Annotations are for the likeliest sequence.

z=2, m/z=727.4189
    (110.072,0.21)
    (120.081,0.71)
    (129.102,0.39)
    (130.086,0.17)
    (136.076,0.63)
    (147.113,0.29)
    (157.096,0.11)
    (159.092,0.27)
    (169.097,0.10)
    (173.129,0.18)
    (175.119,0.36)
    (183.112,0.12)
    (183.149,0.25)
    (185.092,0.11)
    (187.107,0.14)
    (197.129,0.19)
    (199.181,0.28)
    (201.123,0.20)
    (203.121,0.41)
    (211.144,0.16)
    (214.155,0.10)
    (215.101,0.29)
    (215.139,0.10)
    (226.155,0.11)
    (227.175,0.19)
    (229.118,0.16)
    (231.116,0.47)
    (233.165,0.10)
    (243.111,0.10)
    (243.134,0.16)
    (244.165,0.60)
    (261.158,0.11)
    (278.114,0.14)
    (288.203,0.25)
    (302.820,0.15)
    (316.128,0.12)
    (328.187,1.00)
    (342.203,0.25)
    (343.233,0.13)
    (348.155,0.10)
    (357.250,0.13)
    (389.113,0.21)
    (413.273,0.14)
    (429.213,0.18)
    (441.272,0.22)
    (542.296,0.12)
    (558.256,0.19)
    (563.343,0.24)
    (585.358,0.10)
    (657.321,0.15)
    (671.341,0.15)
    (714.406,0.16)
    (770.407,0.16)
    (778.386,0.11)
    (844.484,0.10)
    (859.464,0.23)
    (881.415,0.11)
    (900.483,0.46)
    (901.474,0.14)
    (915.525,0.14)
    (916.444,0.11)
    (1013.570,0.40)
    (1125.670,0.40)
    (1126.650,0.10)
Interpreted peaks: y1 +K (147.113) | y2 +P (244.165) | y3 +V (343.233) | y5 +IE (585.358) | y6 +E (714.406) | y7 +W (900.483) | y8 +I (1013.570) | y9 +I (1126.650) | b2 +VD (215.101) | b3 +L (328.187) | b4 +I (441.272) | y1-H2O (129.102) | y1-NH3 (130.086) | y2-H2O (226.155) | a2 (187.107) | a4 (413.273) | DLI internal (342.203) | IWE internal (429.213) | IIWE internal (542.296) | WEIE internal (558.256) | imm W (159.092)
Peptide: VDLIIWEIEVPK
Confidence: 0.99
Modifications: none
Formula: C70H112N14O19
Calculated mass: 1452.8228 Da
Matched intensity: 40%
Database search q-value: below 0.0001
From protein: A-kinase anchor protein 1, mitochondrial (Akap1, O08715)
Species: Mus musculus
Measured neutral mass: 1452.823 Da

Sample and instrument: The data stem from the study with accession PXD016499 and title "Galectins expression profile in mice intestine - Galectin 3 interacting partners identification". Origin (species): Mus musculus. Sample details: strain: C57BL/6; material: jejunum enterocytes. Digestion protease: trypsin. These are HCD spectra.